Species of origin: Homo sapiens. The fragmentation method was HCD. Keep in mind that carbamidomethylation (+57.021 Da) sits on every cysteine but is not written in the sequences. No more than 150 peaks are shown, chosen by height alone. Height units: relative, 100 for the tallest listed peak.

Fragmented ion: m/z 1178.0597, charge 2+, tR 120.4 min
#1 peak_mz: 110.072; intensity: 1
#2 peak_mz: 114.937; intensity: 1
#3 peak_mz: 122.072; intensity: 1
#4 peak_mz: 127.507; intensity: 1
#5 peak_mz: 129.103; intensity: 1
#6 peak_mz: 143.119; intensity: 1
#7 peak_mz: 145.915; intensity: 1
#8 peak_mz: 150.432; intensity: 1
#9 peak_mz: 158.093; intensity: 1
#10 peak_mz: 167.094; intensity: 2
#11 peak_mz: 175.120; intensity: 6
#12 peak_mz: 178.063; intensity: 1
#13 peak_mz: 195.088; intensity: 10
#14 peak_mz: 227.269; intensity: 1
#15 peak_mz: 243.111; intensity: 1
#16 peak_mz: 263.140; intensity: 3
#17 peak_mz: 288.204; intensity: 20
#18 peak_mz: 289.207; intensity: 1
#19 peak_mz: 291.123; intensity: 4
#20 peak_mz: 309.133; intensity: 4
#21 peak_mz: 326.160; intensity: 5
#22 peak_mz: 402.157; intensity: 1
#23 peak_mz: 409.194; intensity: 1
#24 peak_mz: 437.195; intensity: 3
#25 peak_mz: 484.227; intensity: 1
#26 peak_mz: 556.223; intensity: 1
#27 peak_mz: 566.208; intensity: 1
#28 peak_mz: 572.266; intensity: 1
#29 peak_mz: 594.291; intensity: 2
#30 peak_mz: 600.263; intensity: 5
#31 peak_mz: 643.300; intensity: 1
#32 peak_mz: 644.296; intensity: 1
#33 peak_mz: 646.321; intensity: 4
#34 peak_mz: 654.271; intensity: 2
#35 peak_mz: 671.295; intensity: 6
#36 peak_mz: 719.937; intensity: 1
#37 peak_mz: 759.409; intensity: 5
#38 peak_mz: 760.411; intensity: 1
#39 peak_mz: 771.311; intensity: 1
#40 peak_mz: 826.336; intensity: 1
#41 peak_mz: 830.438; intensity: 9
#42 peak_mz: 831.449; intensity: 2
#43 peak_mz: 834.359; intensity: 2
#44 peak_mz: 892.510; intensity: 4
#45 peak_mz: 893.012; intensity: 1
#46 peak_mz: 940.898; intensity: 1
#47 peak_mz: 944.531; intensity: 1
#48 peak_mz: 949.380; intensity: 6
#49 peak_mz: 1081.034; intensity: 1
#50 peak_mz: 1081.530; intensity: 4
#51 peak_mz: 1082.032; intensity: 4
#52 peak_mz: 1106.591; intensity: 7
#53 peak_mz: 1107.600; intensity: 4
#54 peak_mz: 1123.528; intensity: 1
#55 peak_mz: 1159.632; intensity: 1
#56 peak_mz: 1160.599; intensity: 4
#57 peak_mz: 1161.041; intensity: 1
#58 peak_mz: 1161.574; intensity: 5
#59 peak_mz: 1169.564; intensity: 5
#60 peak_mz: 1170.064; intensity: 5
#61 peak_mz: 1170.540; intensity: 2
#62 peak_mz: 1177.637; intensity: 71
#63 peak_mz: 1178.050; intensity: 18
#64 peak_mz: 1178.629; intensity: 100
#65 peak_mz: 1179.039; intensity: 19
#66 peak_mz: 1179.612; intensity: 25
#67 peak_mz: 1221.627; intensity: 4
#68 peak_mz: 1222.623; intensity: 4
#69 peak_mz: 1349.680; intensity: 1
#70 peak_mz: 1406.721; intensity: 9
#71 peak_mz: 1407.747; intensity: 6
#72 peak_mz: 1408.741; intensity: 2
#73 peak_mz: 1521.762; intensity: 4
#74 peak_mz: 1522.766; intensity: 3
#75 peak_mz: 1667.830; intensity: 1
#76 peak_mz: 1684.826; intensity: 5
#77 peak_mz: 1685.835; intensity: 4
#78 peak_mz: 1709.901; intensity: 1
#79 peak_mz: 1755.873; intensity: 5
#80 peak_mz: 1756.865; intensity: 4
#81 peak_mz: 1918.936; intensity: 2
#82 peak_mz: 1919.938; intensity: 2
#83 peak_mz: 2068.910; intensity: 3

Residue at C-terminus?
Arginine (R)

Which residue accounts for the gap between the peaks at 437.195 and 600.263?
Spacing 163.068 -> tyrosine (Y), residue mass 163.063.

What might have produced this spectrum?
GHNQYAYDGKDYIALNEDLR [99%]

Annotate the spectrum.
y2 288.204; b2 195.088; y7 830.438; y12 1406.721; y9 1106.591; b6 671.295; b8 949.380; y1 175.120; y15 1755.873; y6 759.409; b5 600.263; precursor-NH3++ 1169.564; precursor-NH3++ iso1 1170.064; y14 1684.826; y15 iso1 1756.865; y14 iso1 1685.835; y13 1521.762; y9 iso1 1107.600; y10 iso1 1222.623; b3 309.133; y5 646.321; y10 1221.627; b3-H2O 291.123; b4 437.195; y13 iso1 1522.766; b7 834.359; y16 iso1 1919.938; y16 1918.936; a2 167.094; b6-NH3 654.271; NQ internal 243.111; H immonium 110.072; y14-NH3 1667.830; a6 643.300; y6 iso1 760.411; y18++ 1081.034; y2 iso1 289.207; a5 572.266; y1-NH3 158.093